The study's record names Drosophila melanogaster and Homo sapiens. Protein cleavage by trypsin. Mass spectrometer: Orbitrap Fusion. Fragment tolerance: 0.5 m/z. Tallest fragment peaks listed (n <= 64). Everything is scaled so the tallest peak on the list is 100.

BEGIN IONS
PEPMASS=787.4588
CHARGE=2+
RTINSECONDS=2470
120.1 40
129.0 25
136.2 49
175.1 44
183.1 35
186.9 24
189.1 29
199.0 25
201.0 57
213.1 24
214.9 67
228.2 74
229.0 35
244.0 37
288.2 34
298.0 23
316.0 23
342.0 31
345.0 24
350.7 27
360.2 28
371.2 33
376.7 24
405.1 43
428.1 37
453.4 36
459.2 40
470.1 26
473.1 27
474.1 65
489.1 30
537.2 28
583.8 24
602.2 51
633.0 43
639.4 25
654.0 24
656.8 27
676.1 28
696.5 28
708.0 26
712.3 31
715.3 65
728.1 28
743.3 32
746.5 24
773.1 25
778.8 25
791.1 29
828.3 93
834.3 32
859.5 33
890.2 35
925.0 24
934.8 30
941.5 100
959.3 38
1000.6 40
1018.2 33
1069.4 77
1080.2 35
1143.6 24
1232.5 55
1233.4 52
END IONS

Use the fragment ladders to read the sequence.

The uncharged mass of the precursor at m/z 787.4588 (2+) is 1572.903 Da.

Reading the y ions from the C-terminus, with water plus a proton (19.018) as the start:
y1 175.1: +156.1 = R
y2 288.2: +113.1 = L/I
y3 474.1: +185.9 = W
y4 602.2: +128.1 = K/Q
y5 715.3: +113.1 = L/I
y6 828.3: +113.0 = L/I
y7 941.5: +113.2 = L/I
y8 1069.4: +127.9 = K/Q
y9 1232.5: +163.1 = Y
Last y ion to whole peptide (MH+): 341.4 = a gap, not read here

b fragments, read from the N-terminus, starting with one proton (1.007):
b ion 342.0: +341.0 = a gap, not read here
b ion 633.0: +291.0 = perhaps C(+57.02) + M, or K/Q + Y (order unknown)
b ion 859.5: +226.5 = perhaps E + P, or L/I + L/I (order unknown)

That gives <gap 341.0>Y(K/Q)LLL(K/Q)WLR; these steps do not settle the rest. Read L as L or I.

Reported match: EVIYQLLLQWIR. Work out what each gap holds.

341.0 Da is EVI, whose residues add up to 341.195.
Its calculated mass is 1572.903 Da, and the precursor gives 1572.903.

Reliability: firm, 99%
Fragment assignments:
| m/z | ion |
|---|---|
| 136.2 | imm(Y) |
| 175.1 | y_1 |
| 201.0 | a_2 |
| 288.2 | y_2 |
| 342.0 | b_3 |
| 474.1 | y_3 |
| 602.2 | y_4 |
| 633.0 | b_5 |
| 715.3 | y_5 |
| 728.1 | b_6-H2O |
| 828.3 | y_6 |
| 859.5 | b_7 |
| 941.5 | y_7 |
| 1069.4 | y_8 |
| 1232.5 | y_9 |
| 1233.4 | y_9 M+1 |